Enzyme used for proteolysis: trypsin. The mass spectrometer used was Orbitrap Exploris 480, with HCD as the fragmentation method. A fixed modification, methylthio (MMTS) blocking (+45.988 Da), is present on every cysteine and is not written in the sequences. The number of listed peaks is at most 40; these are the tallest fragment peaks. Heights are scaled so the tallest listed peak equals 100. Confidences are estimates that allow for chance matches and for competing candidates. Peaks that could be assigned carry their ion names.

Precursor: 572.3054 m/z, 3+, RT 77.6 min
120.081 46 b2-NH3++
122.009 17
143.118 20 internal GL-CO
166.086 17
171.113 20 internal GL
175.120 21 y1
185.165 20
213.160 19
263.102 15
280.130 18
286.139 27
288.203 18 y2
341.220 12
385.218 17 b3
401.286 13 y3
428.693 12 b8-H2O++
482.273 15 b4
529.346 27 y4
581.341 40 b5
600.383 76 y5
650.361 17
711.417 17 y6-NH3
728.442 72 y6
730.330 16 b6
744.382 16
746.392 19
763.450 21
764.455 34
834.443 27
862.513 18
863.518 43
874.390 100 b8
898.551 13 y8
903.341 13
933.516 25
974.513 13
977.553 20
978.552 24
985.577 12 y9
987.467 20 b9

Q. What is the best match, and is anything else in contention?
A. RVEPVCSGLQAQILR
Estimated probability: 90%

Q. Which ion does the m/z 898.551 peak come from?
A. Peak m/z 898.551 -> y8: the last 8 residues (GLQAQILR), charge 1+.

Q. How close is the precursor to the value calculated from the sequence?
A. Calculation gives m/z 572.3079, hence an error of -4.3 ppm.